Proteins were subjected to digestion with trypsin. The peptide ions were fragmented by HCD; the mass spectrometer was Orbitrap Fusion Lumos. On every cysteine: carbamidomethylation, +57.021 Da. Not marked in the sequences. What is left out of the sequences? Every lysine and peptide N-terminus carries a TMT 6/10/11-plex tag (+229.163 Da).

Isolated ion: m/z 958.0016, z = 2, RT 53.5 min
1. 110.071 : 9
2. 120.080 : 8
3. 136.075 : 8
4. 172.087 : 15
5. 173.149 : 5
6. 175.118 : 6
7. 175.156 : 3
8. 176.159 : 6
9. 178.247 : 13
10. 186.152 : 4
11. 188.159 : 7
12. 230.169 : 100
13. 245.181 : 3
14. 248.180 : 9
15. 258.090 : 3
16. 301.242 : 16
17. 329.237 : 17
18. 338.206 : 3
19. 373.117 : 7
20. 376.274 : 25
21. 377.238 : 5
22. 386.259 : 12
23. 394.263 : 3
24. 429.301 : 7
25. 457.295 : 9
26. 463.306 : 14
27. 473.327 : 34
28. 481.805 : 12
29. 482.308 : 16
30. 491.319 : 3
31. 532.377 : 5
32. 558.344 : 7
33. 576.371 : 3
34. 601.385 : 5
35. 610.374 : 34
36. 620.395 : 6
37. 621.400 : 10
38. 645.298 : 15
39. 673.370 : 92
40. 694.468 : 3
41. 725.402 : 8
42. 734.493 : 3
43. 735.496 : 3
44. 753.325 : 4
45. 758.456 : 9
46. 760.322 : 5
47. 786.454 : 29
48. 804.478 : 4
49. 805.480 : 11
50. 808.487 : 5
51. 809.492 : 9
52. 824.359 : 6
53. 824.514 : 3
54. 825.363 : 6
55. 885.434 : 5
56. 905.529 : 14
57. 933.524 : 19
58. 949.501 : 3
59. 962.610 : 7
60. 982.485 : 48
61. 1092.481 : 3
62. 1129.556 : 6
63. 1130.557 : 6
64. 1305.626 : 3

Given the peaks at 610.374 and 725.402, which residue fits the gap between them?
Peak-to-peak difference 115.028; matches asparagine (N) with deamidation, residue mass 115.027.

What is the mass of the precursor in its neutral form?
Take the m/z, subtract 1.00728, multiply what remains by 2, and you get 1913.989 Da.

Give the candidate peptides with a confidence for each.
VGATDLFPCN[Deamidated]FSK [0.99]

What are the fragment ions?
376.27 y1 | 463.31 y2 | 610.37 y3 | 725.40 y4 | 885.43 y5 | 982.49 y6 | 1129.56 y7 | 329.24 b1 | 386.26 b2 | 457.30 b3 | 558.34 b4 | 673.37 b5 | 786.45 b6 | 933.52 b7 | 1305.63 b10 | 301.24 a1 | 429.30 a3 | 758.46 a6 | 905.53 a7 | 258.09 internal PC | 373.12 internal PCN[Deamidated] | 120.08 immonium F | 230.17 tag ion | 1130.56 y7 iso1